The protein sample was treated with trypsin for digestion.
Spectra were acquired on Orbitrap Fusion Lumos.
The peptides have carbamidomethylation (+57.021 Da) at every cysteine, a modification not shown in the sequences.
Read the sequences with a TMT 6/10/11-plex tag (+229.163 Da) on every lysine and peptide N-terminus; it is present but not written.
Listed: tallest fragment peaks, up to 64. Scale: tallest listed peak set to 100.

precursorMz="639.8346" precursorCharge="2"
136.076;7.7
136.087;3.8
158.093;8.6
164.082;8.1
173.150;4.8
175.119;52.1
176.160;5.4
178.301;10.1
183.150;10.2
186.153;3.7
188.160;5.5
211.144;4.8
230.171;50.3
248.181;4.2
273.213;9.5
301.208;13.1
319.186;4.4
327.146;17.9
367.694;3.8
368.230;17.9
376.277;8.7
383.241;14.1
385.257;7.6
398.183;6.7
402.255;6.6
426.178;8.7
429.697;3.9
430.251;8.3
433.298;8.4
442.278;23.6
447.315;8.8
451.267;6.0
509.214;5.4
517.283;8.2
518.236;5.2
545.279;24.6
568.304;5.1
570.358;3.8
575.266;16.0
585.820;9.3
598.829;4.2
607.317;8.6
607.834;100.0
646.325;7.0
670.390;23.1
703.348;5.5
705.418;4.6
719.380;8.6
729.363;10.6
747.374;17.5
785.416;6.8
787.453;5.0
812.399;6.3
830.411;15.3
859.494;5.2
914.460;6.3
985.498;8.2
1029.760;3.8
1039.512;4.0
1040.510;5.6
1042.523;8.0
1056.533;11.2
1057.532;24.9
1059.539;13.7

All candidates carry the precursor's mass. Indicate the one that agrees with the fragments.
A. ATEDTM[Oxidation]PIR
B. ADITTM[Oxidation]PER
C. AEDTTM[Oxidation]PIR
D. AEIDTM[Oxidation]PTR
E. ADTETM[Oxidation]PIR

C (AEDTTM[Oxidation]PIR). Count the b and y ions that match: 6 for A, 2 for B, 8 for C, 3 for D and 6 for E.

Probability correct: 99%
Labelled peaks: 158.09 (y1-NH3), 175.12 (y1), 230.17 (tag ion), 273.21 (a1), 301.21 (b1), 367.69 (y6^2+), 368.23 (y3-NH3), 385.26 (y3), 402.26 (a2), 430.25 (b2), 517.28 (a3), 545.28 (b3), 607.83 (prec-CH4SO^2+), 646.33 (b4), 670.39 (y6-CH4SO), 719.38 (a5), 729.36 (b5-H2O), 747.37 (b5), 785.42 (y7-CH4SO), 830.41 (b6-CH4SO), 914.46 (y8-CH4SO)